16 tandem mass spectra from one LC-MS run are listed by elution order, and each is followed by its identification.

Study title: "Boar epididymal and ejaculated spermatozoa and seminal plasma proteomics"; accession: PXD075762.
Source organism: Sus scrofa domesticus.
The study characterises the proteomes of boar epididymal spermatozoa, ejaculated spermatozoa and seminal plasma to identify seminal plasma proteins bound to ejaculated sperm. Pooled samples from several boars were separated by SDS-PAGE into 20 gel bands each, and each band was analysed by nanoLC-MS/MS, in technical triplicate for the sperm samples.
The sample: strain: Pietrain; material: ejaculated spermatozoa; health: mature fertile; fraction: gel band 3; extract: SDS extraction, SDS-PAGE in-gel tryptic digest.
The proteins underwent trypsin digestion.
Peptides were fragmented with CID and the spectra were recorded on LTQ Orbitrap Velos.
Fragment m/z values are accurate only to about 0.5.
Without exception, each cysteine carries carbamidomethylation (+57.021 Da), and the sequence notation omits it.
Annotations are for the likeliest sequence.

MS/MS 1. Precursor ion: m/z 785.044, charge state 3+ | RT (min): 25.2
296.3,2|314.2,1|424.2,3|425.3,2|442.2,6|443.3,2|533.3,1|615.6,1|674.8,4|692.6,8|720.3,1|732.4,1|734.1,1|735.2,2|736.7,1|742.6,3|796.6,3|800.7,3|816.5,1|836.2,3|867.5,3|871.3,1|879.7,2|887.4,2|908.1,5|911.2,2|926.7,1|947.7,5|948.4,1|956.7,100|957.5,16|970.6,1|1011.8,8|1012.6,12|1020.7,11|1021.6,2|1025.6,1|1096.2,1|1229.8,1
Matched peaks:
y14(2+)	692.6
y16(2+)	800.7
y17(2+)	836.2
y18(2+)	879.7
y19(2+)	908.1
y20(2+)	956.7
y21(2+)	1020.7
b5	442.2
b5-H2O	424.2
y21-H2O(2+) or y21-NH3(2+)	1011.8
b5 isotope	443.3
Top hit: GAGKQPGSASEGRGPEAGPEAASER - 90%
Share of listed intensity explained: 67%; Measured neutral mass: 2352.110 Da

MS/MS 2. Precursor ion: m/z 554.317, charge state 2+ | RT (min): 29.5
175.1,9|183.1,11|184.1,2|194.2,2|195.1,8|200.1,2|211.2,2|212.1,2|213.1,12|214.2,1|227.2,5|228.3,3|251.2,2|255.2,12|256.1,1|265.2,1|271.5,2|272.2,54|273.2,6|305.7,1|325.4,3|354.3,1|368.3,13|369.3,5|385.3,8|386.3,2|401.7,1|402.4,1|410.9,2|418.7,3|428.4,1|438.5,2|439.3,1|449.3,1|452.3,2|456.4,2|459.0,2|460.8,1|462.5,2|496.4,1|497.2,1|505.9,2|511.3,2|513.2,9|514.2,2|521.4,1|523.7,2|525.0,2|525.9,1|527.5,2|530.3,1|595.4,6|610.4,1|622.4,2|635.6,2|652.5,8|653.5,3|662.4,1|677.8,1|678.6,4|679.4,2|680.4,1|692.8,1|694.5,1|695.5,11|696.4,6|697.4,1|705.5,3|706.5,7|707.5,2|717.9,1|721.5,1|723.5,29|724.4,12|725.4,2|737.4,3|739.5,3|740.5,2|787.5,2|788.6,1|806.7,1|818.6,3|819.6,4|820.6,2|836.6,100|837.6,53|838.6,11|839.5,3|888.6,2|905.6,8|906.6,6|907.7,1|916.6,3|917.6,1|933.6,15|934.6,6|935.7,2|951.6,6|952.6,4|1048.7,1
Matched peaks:
y1	175.1
y3	385.3
y5	595.4
y6	652.5
y7	739.5
y8	836.6
y9	951.6
b2	272.2
b4	456.4
b5	513.2
b7	723.5
b9	933.6
y3-NH3	368.3
y8-H2O	818.6
y8-NH3	819.6
b2-NH3	255.2
b7-H2O	705.5
a7	695.5
a9	905.6
y3 isotope	386.3
b5 isotope	514.2
y6 isotope	653.5
b7 isotope	724.4
y7 isotope	740.5
y8-NH3 isotope	820.6
y8 isotope	837.6
y9 isotope	952.6
Top hit: RDPSGPLPLR - 99%
Share of listed intensity explained: 67%; Measured neutral mass: 1106.619 Da

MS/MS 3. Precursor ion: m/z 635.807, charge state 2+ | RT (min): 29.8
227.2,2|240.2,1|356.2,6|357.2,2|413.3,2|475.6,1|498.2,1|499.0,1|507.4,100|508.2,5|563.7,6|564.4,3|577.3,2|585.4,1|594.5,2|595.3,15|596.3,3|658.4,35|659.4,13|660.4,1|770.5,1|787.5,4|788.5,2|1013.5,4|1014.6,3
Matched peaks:
y6	658.4
y7	787.5
y9	1013.5
y9(2+)	507.4
y10(2+)	563.7
b6-H2O	595.3
b6-H2O isotope	596.3
y6 isotope	659.4
y7 isotope	788.5
y9 isotope	1014.6
Top hit: GSLPEEPPAM(+15.99)AR - 90%
Share of listed intensity explained: 86%; Measured neutral mass: 1269.599 Da

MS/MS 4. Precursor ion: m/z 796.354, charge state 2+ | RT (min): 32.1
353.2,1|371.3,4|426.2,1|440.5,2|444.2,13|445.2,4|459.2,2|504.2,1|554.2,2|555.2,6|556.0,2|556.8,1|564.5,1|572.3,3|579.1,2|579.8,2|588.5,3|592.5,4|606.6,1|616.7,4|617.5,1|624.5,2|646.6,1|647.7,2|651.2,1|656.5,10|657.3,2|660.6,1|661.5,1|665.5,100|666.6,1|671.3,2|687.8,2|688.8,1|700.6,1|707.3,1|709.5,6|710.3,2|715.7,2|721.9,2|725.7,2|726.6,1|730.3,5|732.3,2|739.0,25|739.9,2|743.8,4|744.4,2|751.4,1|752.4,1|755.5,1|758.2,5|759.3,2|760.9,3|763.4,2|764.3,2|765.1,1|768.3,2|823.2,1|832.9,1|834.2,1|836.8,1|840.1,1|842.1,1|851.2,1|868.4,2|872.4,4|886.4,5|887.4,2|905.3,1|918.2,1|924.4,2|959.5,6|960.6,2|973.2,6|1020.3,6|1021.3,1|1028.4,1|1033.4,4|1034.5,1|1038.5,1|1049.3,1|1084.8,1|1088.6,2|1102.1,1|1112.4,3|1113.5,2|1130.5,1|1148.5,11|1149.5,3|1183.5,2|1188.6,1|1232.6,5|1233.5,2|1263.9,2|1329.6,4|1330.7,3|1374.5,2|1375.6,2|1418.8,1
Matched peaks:
y4	444.2
y5	572.3
y6	709.5
y7	872.4
y8	959.5
y9	1088.6
y10(2+)	588.5
y11	1232.6
y11(2+)	616.7
y12	1329.6
y12(2+)	665.5
y13(2+)	739.0
b9	1020.3
b10	1148.5
b12	1374.5
y5-NH3	555.2
y12-H2O(2+)	656.5
y4 isotope	445.2
y6 isotope	710.3
y8 isotope	960.6
b9 isotope	1021.3
b10 isotope	1149.5
y11 isotope	1233.5
y12 isotope	1330.7
b12 isotope	1375.6
Top hit: DFPGSESYHQPEAK - 99%
Share of listed intensity explained: 62%; Measured neutral mass: 1590.693 Da

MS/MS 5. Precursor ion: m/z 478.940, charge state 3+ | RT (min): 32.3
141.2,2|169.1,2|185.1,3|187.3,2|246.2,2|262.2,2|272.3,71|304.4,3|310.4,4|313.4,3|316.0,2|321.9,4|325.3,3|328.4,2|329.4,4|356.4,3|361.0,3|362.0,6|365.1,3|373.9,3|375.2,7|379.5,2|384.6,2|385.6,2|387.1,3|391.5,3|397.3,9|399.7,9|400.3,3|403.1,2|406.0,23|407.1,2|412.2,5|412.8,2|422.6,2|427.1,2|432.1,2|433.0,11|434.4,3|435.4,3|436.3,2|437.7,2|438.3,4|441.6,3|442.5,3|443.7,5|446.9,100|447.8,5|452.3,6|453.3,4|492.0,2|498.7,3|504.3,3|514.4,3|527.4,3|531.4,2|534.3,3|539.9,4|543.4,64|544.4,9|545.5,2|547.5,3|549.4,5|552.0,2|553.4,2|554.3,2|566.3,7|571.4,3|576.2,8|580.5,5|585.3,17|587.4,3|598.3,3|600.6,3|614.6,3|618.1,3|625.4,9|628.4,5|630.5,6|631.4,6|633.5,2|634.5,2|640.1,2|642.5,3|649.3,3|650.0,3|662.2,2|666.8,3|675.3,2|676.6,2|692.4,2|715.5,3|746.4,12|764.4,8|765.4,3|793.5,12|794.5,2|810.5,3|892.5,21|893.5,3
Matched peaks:
y2	262.2
y3	375.2
y5	543.4
y5(2+)	272.3
y6	642.5
y8	810.5
y8(2+)	406.0
b6	625.4
b9	892.5
b9(2+)	446.9
b8 or y8-NH3	793.5
y5 isotope	544.4
b9 isotope	893.5
Top hit: KAPQEAPAVPALSR - 99%
Share of listed intensity explained: 51%; Measured neutral mass: 1433.798 Da

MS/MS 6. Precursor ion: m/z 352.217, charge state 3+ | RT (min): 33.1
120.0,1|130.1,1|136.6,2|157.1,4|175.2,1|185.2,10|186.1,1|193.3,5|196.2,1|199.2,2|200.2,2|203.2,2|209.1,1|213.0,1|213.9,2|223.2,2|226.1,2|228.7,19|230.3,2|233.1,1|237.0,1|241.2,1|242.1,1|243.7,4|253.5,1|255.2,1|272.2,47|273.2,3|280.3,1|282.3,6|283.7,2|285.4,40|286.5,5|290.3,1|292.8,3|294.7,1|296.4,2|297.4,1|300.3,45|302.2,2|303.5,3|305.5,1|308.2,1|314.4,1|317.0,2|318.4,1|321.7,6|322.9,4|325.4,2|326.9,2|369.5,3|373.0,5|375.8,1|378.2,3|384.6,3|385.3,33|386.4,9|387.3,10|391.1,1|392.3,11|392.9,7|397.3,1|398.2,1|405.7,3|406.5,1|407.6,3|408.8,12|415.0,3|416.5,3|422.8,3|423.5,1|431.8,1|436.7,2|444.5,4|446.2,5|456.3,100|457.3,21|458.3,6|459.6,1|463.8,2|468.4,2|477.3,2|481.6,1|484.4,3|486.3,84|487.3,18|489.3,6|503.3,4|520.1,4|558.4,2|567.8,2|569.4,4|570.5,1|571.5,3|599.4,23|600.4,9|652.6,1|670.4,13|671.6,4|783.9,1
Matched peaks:
y2	272.2
y3	385.3
y4	456.3
y4(2+)	228.7
y5	569.4
y5(2+)	285.4
b3	387.3
b4	486.3
b4(2+)	243.7
b5	599.4
b5(2+)	300.3
b6	670.4
b7(2+)	392.3
y3 isotope	386.4
y4 isotope	457.3
b4 isotope	487.3
y5 isotope	570.5
b5 isotope	600.4
b6 isotope	671.6
Top hit: RTEVLALPR - 90%; else ERSLLPALR - 5%
The evidence is split between these peptides.
Share of listed intensity explained: 71%; Measured neutral mass: 1053.629 Da

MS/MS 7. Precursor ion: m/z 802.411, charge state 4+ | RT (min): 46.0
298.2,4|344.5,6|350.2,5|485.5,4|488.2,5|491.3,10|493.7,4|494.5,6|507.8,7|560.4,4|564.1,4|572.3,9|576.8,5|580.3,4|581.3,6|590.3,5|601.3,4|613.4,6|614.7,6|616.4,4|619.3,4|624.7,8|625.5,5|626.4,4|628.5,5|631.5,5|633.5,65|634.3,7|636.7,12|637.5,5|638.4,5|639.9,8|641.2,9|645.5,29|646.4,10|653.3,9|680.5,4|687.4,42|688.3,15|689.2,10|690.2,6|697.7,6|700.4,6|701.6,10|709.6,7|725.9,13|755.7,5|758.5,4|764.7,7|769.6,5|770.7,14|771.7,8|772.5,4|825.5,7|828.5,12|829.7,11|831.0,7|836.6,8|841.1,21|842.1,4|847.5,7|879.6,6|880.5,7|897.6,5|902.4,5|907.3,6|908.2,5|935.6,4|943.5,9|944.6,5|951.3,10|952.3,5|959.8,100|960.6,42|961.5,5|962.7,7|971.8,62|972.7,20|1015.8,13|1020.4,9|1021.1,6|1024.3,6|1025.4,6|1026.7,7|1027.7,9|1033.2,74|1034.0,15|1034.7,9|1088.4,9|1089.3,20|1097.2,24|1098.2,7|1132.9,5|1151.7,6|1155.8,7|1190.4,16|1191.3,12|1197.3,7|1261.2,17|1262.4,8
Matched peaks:
y4	491.3
y5	590.3
y6	687.4
y8	943.5
y11(2+)	633.5
y17(2+)	959.8
y18(2+)	1033.2
y19(2+)	1097.2
y20(2+)	1190.4
y21(3+)	836.6
b5	488.2
b6	601.3
b7	700.4
b8	828.5
b11(2+)	645.5
b17(2+)	971.8
b18(2+)	1020.4
b15-H2O(2+) or b22(3+)	841.1
y6 isotope	688.3
y8 isotope	944.6
Top hit: SQKGSLVQWQFPSKPNEPPQQQPVSEQK - 99%
Share of listed intensity explained: 46%; Measured neutral mass: 3205.615 Da

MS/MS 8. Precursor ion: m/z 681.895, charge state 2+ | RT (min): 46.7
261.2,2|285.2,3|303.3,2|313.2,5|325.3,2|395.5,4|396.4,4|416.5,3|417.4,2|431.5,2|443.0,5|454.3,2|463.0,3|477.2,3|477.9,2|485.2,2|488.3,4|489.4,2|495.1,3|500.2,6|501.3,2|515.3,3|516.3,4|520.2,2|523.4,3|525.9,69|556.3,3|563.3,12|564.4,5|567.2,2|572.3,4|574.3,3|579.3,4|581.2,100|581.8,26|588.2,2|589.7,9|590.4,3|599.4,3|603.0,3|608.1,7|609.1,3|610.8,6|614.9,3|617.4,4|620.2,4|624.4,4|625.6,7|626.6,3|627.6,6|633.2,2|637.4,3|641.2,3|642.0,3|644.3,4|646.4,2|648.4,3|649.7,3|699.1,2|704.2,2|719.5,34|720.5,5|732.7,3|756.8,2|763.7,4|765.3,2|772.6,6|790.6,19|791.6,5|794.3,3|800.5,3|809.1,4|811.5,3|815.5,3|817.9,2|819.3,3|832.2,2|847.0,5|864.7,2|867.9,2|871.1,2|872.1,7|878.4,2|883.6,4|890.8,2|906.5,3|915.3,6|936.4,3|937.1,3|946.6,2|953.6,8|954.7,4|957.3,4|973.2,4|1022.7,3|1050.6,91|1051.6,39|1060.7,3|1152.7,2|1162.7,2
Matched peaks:
y2	303.3
y4	563.3
y6	719.5
y7	790.6
y8	953.6
y9	1050.6
y9(2+)	525.9
y10(2+)	589.7
b3	313.2
b8	800.5
b5-NH3	556.3
y4 isotope	564.4
y6 isotope	720.5
y7 isotope	791.6
y8 isotope	954.7
y9 isotope	1051.6
Top hit: LAQPYAGVFLKR - 90%
Share of listed intensity explained: 44%; Measured neutral mass: 1361.775 Da

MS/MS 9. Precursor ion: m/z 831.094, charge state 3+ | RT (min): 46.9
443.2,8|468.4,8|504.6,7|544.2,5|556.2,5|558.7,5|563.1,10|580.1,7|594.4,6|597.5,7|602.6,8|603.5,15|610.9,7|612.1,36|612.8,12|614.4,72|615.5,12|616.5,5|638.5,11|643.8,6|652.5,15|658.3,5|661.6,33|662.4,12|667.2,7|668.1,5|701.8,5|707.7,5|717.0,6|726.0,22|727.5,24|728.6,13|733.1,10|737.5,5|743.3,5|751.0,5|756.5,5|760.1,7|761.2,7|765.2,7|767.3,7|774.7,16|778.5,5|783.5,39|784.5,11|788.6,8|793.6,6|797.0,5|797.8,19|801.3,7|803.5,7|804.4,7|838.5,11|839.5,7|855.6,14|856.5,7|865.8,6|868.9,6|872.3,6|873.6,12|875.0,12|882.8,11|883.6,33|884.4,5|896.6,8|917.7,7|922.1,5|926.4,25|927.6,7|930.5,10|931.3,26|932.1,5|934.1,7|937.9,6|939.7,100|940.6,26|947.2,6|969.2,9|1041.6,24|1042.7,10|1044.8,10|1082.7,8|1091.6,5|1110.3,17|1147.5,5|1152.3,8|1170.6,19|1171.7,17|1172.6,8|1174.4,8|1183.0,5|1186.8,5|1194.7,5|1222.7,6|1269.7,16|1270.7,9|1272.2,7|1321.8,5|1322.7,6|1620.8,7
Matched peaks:
y5	614.4
y6	727.5
y7	855.6
y8	926.4
y9	1041.6
y10	1170.6
y11	1269.7
y19(2+)	1082.7
y21(3+)	797.8
b4	443.2
b11	1222.7
b11(2+)	612.1
b12	1321.8
b12(2+)	661.6
b13(2+)	726.0
b14(2+)	783.5
b17(2+)	939.7
b19(2+)	1044.8
y7-NH3	838.5
b7-H2O	803.5
b7-NH3	804.4
b12-H2O(2+)	652.5
b14-H2O(2+)	774.7
y5 isotope	615.5
y7-NH3 isotope	839.5
y7 isotope	856.5
y8 isotope	927.6
y9 isotope	1042.7
y10 isotope	1171.7
y11 isotope	1270.7
Top hit: TPEDLKHSQSVVEDAQLPLEQK - 99%
Share of listed intensity explained: 51%; Measured neutral mass: 2490.260 Da

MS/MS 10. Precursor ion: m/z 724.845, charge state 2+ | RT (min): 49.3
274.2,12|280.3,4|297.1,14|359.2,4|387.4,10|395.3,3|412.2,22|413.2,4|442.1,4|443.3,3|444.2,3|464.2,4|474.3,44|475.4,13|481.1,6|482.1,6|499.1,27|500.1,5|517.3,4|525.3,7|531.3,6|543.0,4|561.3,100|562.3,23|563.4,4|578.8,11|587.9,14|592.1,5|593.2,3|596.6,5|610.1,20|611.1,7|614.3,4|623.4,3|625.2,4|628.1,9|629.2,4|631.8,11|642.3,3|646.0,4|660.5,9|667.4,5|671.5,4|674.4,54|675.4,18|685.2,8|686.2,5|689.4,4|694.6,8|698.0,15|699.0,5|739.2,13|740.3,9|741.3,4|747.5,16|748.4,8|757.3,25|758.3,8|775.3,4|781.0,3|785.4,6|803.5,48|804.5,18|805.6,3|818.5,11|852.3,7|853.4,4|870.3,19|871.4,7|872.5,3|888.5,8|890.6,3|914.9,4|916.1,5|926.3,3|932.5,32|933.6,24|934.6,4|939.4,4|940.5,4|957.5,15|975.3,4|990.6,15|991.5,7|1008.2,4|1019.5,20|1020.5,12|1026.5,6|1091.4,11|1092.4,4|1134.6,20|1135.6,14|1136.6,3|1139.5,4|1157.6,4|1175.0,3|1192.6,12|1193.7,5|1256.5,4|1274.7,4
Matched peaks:
y2	274.2
y3	387.4
y4	474.3
y5	561.3
y6	674.4
y7	803.5
y8	932.5
y9	1019.5
y10	1134.6
y11(2+)	631.8
y12(2+)	660.5
b5	517.3
b7	775.3
b8	888.5
b12	1274.7
y7-H2O	785.4
b3-H2O	297.1
b4-H2O	412.2
b5-H2O	499.1
b6-H2O	628.1
b7-H2O	757.3
b8-H2O	870.3
b12-H2O	1256.5
y4 isotope	475.4
y5 isotope	562.3
y6 isotope	675.4
y7 isotope	804.5
y8 isotope	933.6
y9 isotope	1020.5
y10 isotope	1135.6
Top hit: EGQDSEELSSLVR - 99%
Share of listed intensity explained: 59%; Measured neutral mass: 1447.675 Da

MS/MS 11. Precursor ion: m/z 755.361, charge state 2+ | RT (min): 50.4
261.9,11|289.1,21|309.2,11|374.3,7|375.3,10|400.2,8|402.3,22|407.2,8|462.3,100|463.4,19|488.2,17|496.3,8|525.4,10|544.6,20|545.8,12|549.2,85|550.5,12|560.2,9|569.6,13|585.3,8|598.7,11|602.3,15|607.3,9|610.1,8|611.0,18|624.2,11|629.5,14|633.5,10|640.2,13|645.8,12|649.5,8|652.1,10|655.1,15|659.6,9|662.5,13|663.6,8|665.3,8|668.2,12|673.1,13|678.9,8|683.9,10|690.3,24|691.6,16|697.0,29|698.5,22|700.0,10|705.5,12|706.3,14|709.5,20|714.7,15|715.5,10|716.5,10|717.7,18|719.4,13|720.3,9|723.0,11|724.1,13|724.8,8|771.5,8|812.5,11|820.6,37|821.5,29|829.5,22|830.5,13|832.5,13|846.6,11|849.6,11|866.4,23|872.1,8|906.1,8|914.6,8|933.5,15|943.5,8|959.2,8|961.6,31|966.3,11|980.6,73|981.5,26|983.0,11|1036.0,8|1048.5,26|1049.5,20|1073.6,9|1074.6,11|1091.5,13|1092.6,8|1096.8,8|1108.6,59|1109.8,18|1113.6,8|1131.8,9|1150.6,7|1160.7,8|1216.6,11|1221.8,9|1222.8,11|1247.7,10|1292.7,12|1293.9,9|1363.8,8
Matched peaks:
y4	462.3
y5	549.2
y6	662.5
y7(2+)	375.3
y8	820.6
y9	980.6
y10	1108.6
y11	1221.8
y12	1292.7
b3	289.1
b4	402.3
b6	690.3
b9	961.6
b10	1048.5
b12	1216.6
b13	1363.8
y10-NH3	1091.5
b9-H2O	943.5
a4	374.3
y4 isotope	463.4
y9 isotope	981.5
b10 isotope	1049.5
y10-NH3 isotope	1092.6
y10 isotope	1109.8
y12 isotope	1293.9
Top hit: GCALQCASLSPAFK - 99%
Share of listed intensity explained: 43%; Measured neutral mass: 1508.707 Da

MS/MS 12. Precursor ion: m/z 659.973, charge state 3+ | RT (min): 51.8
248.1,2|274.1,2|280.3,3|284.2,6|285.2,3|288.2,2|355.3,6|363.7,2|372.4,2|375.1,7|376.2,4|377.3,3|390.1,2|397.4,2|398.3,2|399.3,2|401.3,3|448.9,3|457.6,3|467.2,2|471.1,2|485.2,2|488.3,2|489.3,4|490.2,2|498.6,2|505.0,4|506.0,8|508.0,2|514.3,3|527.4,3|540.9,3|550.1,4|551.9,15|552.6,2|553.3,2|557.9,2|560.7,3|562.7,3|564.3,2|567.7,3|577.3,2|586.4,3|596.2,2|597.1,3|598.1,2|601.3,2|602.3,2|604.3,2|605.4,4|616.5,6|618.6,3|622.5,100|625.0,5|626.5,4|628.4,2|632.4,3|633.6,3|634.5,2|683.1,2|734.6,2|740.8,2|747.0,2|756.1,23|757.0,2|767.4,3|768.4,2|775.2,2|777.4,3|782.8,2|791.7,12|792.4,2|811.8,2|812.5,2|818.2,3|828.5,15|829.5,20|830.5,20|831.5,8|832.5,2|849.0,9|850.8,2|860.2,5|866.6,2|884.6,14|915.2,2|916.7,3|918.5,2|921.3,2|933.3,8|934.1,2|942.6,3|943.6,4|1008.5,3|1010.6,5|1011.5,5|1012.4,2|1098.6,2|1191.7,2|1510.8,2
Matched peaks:
y6	777.4
y8(2+)	506.0
y9	1098.6
y12(2+)	756.1
y13(2+)	791.7
y14(2+)	849.0
y15(2+)	884.6
y16(2+)	933.3
y16(3+)	622.5
b4	397.4
b16(2+)	916.7
Top hit: IPADAPWESPHAEEWDK - 99%
Share of listed intensity explained: 38%; Measured neutral mass: 1976.897 Da

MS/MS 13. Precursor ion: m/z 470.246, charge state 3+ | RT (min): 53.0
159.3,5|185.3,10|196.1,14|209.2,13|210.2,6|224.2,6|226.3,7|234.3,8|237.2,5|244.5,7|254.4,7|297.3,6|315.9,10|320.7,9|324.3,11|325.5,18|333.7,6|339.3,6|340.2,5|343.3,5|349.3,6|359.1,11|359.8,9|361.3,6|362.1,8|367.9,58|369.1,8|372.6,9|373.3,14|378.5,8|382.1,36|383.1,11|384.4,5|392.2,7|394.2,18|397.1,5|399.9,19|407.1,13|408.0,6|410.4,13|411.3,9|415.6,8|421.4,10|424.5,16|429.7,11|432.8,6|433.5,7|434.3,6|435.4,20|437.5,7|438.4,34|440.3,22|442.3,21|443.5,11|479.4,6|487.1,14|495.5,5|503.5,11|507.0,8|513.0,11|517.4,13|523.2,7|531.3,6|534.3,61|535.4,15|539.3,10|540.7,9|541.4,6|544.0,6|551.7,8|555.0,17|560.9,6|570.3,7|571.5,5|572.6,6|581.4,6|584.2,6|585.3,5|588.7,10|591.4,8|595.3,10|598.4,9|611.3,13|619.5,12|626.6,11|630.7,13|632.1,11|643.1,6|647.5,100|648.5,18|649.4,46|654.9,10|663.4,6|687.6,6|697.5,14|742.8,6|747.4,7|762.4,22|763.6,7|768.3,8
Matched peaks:
y3	349.3
y6	647.5
y6(2+)	324.3
b5	649.4
b6	762.4
b6(2+)	382.1
b11(2+)	632.1
y8(2+) or b7(2+)	438.4
y5 or b4	534.3
y6 isotope	648.5
Top hit: NKYQDILNAMAK - 98%
Share of listed intensity explained: 28%; Measured neutral mass: 1407.716 Da

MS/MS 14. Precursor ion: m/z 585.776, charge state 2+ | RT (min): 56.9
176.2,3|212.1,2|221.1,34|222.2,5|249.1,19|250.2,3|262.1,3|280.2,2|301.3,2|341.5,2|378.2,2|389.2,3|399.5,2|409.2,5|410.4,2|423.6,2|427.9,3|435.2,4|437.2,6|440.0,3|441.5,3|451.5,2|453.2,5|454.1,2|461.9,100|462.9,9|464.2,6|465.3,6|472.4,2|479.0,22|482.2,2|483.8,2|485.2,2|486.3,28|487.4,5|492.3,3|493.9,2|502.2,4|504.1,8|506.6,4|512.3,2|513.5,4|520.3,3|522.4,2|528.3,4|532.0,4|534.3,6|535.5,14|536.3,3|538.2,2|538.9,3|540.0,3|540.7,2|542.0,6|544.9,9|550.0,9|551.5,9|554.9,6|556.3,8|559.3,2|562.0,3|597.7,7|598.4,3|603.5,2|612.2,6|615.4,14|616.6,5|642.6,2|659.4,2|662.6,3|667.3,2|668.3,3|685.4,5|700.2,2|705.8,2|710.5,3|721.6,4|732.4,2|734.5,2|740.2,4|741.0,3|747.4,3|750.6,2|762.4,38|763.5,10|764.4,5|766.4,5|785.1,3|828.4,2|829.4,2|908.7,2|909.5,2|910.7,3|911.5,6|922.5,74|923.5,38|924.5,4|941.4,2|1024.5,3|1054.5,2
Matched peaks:
y3	389.2
y4	486.3
y5	615.4
y6	762.4
y7	922.5
y7(2+)	461.9
y8(2+)	535.5
b2	249.1
b3	409.2
b4	556.3
b8	1024.5
y5-NH3	598.4
b5-H2O	667.3
a2	221.1
y4 isotope	487.4
y5 isotope	616.6
y6 isotope	763.5
y7 isotope	923.5
Top hit: TFCFEPLEK - 99%
Share of listed intensity explained: 57%; Measured neutral mass: 1169.537 Da

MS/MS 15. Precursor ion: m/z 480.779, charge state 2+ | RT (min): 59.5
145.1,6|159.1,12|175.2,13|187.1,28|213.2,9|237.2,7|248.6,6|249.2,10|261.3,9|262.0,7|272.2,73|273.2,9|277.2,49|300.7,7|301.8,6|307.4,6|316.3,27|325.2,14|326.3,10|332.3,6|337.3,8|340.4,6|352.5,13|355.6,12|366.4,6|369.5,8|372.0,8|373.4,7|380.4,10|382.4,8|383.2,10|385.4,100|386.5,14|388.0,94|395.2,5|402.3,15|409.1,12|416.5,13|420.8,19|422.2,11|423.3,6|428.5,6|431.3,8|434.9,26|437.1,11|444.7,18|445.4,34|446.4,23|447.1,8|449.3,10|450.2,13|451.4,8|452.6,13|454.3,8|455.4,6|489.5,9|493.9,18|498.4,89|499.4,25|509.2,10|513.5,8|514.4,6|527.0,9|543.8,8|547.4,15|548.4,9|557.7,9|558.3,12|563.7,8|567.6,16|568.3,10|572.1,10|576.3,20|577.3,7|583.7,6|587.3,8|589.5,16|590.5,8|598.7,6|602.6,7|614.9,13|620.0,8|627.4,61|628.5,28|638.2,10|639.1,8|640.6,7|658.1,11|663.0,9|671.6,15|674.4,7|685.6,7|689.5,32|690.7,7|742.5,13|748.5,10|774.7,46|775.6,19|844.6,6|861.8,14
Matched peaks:
y1	175.2
y2	272.2
y3	385.4
y4	498.4
y5	627.4
y6	774.7
y6(2+)	388.0
y7(2+)	431.3
b2	187.1
b5	576.3
b6	689.5
b3-H2O	316.3
b5-H2O	558.3
a2	159.1
y3 isotope	386.5
y4 isotope	499.4
b5 isotope	577.3
y5 isotope	628.5
b6 isotope	690.7
y6 isotope	775.6
Top hit: VSFELLPR - 99%
Share of listed intensity explained: 45%; Measured neutral mass: 959.543 Da

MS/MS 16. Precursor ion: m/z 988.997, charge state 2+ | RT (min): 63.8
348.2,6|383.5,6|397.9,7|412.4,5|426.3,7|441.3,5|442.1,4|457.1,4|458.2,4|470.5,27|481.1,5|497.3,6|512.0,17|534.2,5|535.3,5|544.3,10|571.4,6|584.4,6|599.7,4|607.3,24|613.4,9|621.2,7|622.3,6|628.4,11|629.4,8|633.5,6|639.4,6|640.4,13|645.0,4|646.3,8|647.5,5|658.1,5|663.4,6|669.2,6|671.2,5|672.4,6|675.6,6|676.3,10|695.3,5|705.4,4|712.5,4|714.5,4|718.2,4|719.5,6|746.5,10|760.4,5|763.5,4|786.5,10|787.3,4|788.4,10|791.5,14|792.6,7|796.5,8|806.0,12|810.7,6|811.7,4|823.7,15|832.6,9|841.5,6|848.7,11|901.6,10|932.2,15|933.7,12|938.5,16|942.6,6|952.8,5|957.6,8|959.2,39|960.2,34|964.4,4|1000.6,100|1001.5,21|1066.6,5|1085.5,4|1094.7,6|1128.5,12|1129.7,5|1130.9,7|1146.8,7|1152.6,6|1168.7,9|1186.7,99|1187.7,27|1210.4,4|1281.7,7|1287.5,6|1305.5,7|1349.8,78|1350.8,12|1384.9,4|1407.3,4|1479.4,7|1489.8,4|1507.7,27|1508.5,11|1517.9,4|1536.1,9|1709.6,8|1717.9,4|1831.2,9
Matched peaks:
y4	470.5
y5	571.4
y6	672.4
y7	832.6
y9	1000.6
y11	1186.7
y12	1349.8
y12(2+)	675.6
y13	1536.1
b5	628.4
b6	791.5
b7	848.7
b11	1305.5
b13	1507.7
b15	1717.9
b16	1831.2
y11-H2O	1168.7
y13-H2O	1517.9
y14-H2O(2+)	823.7
b10-NH3	1128.5
b11-H2O	1287.5
b13-H2O	1489.8
a6	763.5
b6 isotope	792.6
y9 isotope	1001.5
y11 isotope	1187.7
y12 isotope	1350.8
Top hit: AIEQWYGEPACTTPILK - 99%
Share of listed intensity explained: 49%; Measured neutral mass: 1975.979 Da